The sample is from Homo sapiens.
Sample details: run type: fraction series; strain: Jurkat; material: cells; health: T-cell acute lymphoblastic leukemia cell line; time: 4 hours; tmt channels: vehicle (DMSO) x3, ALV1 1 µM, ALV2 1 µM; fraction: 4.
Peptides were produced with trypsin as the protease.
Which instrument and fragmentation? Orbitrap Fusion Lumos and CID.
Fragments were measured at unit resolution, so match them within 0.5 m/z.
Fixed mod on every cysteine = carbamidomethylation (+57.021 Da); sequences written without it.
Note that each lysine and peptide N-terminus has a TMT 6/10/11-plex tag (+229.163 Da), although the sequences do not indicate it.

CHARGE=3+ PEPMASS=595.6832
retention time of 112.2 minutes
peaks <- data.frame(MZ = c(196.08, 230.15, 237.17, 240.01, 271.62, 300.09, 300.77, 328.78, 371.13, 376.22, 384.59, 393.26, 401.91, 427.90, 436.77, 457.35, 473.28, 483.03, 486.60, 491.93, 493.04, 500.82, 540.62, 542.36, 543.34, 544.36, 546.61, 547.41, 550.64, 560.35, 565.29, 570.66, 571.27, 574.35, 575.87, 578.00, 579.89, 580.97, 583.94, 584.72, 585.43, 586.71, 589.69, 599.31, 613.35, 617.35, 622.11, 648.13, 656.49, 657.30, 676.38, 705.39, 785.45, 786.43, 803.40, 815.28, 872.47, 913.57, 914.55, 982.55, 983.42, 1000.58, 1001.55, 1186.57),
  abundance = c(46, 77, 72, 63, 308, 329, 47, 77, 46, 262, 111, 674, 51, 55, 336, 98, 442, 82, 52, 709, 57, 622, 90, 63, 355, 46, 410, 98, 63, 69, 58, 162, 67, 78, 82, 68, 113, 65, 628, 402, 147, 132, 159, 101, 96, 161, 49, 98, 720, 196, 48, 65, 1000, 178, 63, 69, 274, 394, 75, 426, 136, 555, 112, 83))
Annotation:
376.22	y1 +K
473.28	y2 +P
237.17	y2++
560.35	y3 +S
617.35	y4 +G
803.40	y5 +W
872.47	y6 +S(-h2o)
436.77	y6++
1000.58	y7 +Q
500.82	y7++
565.29	y8++ +E
622.11	y9++ +I
543.34	b3 +TVI
656.49	b4 +I
785.45	b5 +E
393.26	b5++
913.57	b6 +Q
457.35	b6++
982.55	b7 +S(-h2o)
491.93	b7++
705.39	b11++
542.36	y3-H2O
599.31	y4-H2O
427.90	y6-H2O++
483.03	b7-H2O++
575.87	b8-H2O++
589.69	parent-H2O+++
544.36	b3 iso1
657.30	b4 iso1
914.55	b6 iso1
983.42	b7 iso1
1001.55	y7 iso1
Putative peptide: TVIIEQS(-h2o)WGSPK, 90%
Modifications: dehydration on S7 | Error: +2.2 ppm | Intensity explained: 66% | Backbone bonds with an ion: 9 of 11 | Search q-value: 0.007 | Source protein: 60 kDa heat shock protein, mitochondrial (HSPD1, P10809) | Protein positions: 61-72 | Species: Homo sapiens